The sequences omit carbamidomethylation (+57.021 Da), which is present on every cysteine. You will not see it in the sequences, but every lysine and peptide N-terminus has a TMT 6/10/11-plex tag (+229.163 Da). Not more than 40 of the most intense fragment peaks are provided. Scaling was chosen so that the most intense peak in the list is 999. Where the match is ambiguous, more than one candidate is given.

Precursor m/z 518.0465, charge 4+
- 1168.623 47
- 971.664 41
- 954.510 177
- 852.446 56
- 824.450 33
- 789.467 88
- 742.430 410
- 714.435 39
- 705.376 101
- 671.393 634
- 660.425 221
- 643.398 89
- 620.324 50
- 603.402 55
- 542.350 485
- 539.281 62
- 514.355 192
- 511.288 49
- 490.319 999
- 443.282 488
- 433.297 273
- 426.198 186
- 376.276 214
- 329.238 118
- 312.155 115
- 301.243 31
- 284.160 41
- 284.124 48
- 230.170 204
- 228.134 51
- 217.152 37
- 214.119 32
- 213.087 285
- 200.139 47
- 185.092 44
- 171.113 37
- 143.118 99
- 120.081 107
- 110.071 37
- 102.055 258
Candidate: VNVEAPDVNLEGLGGK
Probability correct: 0.99
Mass error: -0.1 ppm; Cleavages seen: 12 of 15; Protein: Neuroblast differentiation-associated protein AHNAK (AHNAK, Q09666); Location: 664-679; Species: Homo sapiens; Neutral mass: 2068.157 Da
Peak annotations: 376.28: y(1), 433.30: y(2), 217.15: y(2)++, 490.32: y(3), 603.40: y(4), 660.43: y(5), 789.47: y(6), 329.24: b(1), 443.28: b(2), 542.35: b(3), 671.39: b(4), 742.43: b(5), 954.51: b(7), 643.40: y(5)-NH3, 301.24: a(1), 514.36: a(3), 714.44: a(5), 143.12: int GL-CO, 171.11: int GL, 185.09: int PD-CO, 200.14: int NL-CO, 213.09: int PD, 214.12: int NV, 228.13: int NL, 284.12: int APD, 312.16: int PDV, 426.20: int PDVN, 539.28: int PDVNL, 102.06: immonium E, 230.17: tag ion

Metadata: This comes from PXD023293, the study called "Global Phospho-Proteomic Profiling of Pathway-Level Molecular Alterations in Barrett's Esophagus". The sample under study is from Homo sapiens. The sample: material: esophageal biopsy; multiplexed: Barrett's esophagus, paired adjacent normal and non-Barrett's control biopsies. Peptides were generated by digestion with trypsin. Mass spectrometer used: Q Exactive HF-X. Peaks come from MaxQuant's processed lists, in which most multiply charged fragments are given as 1+.